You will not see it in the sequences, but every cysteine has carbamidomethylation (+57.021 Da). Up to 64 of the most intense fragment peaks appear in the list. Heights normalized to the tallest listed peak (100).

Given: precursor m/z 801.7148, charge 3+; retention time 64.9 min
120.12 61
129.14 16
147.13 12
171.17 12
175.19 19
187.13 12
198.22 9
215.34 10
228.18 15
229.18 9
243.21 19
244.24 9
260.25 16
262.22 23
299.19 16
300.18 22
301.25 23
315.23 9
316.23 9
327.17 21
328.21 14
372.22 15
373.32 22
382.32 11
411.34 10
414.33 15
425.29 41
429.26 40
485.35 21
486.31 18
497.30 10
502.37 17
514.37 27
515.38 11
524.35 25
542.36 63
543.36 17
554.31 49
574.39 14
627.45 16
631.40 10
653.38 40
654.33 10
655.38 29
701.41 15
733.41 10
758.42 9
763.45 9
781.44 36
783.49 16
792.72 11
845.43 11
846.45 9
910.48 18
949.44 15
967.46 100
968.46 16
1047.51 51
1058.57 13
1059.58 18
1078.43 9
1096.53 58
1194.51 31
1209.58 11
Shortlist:
1. KATIESAGSSDFLEGEQVEYSR 0.99
Mods: none
Molecular formula: C102H159N27O40
Explained intensity: 51%
Bond coverage: 16 of 21
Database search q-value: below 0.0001
Annotation: imm. F = 120.12, y1 = 175.19, y2 = 262.22, b3 = 301.25, y5^2 = 327.17, b4 = 414.33, y3 = 425.29, b11^2 = 524.35, y4 = 554.31, y5 = 653.38, b7 = 701.41, b8 = 758.42, y6-H2O = 763.45, y6 = 781.44, b9 = 845.43, y7 = 910.48, y8-H2O = 949.44, y8 = 967.46, y8+i = 968.46, b11 = 1047.51, y9 = 1096.53, b12 = 1194.51, y10 = 1209.58

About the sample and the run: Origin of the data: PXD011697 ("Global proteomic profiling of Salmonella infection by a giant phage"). Experimental condition: organism: Salmonella enterica serovar Typhimurium; material: cells; medium: M9CA medium with glucose. Enzyme: trypsin. Data acquired on Orbitrap Fusion Lumos. Fragment tolerance: 0.5 m/z.